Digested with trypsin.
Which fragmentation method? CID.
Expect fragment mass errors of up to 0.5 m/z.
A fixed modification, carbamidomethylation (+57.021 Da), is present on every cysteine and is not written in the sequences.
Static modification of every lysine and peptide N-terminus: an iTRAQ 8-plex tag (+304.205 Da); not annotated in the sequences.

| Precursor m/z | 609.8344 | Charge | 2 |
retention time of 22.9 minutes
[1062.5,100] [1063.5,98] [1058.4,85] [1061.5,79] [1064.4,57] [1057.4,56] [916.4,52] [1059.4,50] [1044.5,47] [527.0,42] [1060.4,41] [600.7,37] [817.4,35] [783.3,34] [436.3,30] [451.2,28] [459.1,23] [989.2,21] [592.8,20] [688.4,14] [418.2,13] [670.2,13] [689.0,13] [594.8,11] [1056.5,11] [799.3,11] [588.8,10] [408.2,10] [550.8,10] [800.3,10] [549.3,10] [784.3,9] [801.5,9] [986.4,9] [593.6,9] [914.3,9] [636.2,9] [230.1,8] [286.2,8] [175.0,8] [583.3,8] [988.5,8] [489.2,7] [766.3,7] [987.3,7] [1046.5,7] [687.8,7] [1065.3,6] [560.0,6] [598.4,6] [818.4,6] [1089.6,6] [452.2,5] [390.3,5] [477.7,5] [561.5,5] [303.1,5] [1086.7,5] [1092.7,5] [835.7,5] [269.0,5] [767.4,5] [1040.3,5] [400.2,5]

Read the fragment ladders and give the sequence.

For precursor m/z 609.8344 and charge 2+: neutral mass 1217.654 Da.

Here is the y series, read from the C-terminus and starting from water plus a proton (19.018):
y1 175.0: +156.0 = R
y2 303.1: +128.1 = Q
y4 549.3: +246.2 = a gap that may be D + M, or F + V, or M(+15.99) + V (this step gives no order)
y5 636.2: +86.9 = S
y6 783.3: +147.1 = F
Last y ion to whole peptide (MH+): 435.4 = M with the terminal +304.21

b ladder as read from the N-terminus, with a proton (1.007) as the base:
b1 436.3: +435.3 = M with the terminal +304.21
b2 583.3: +147.0 = F
b3 670.2: +86.9 = S
b4 817.4: +147.2 = F
b5 916.4: +99.0 = V
b6 1044.5: +128.1 = Q
The whole peptide (MH+ - H2O) lies 156.2 above the last b ion, matching R

Answer: the peptide is MFSFVQR, with calculated mass 1217.653 Da.

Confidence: 98%
Peak identities: 175.0 [y1]; 303.1 [y2]; 549.3 [y4]; 636.2 [y5]; 783.3 [y6]; 436.3 [b1]; 583.3 [b2]; 670.2 [b3]; 817.4 [b4]; 916.4 [b5]; 1044.5 [b6]; 286.2 [y2-NH3]; 766.3 [y6-NH3]; 799.3 [b4-H2O]; 408.2 [a1]; 600.7 [p-H2O^2]; 784.3 [y6 M+1]; 818.4 [b4 M+1]